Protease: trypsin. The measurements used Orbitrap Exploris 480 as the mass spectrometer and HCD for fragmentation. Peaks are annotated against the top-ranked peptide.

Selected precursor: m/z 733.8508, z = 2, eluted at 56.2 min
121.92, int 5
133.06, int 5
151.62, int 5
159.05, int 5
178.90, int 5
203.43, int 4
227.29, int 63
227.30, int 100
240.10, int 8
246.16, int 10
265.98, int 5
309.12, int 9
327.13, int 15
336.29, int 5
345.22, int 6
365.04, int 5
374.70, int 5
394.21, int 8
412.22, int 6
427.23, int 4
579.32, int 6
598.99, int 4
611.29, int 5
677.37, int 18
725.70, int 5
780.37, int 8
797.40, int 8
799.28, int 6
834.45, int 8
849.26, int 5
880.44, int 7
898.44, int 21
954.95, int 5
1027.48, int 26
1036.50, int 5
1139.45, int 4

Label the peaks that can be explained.
246.16 → y_2 +AR
345.22 → y_3 +V
579.32 → y_5 +SF
797.40 → y_7 +AM(+15.99)
898.44 → y_8 +T
1027.48 → y_9 +E
240.10 → b_2 +(-17.03)-QQ
327.13 → b_3 +S
780.37 → y_7-NH3
834.45 → y_8-CH4SO
880.44 → y_8-H2O
309.12 → b_3-H2O

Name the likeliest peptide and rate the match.
(-17.03)-QQSLETAM(+15.99)SFVAR (high, 99%)